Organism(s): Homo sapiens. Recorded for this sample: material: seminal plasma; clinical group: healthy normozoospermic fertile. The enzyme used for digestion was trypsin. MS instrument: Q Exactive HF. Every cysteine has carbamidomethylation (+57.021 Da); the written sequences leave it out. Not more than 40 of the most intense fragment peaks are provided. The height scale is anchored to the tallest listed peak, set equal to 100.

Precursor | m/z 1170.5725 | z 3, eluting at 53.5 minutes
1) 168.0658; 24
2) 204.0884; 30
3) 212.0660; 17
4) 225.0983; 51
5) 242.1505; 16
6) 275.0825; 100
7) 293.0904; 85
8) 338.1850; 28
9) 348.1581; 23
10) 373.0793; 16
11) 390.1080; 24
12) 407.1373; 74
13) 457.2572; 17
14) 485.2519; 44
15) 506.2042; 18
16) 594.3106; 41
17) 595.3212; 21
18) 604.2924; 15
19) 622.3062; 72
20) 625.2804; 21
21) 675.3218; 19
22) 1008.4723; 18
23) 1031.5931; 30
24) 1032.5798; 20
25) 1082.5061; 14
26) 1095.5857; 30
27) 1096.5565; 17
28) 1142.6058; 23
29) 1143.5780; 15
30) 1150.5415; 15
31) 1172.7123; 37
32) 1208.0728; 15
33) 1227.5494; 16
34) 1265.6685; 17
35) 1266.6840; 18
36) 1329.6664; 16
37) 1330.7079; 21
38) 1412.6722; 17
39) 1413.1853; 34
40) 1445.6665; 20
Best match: HSLFHPEDTGQVFQVSHSFPHPLYDM[+15.9949]SLLK 60%
Neutral mass: 3508.696 Da
Identified fragments: b5 (622.3062), b2 (225.0983), b4 (485.2519), y9 (1095.5857), b3 (338.1850), int. M[+15.9949]SL (348.1581), b11++ (625.2804), b18-H2O++ (1008.4723), a4 (457.2572), y11 (1329.6664), b5-H2O (604.2924), b21++ (1208.0728), b19-NH3++ (1082.5061)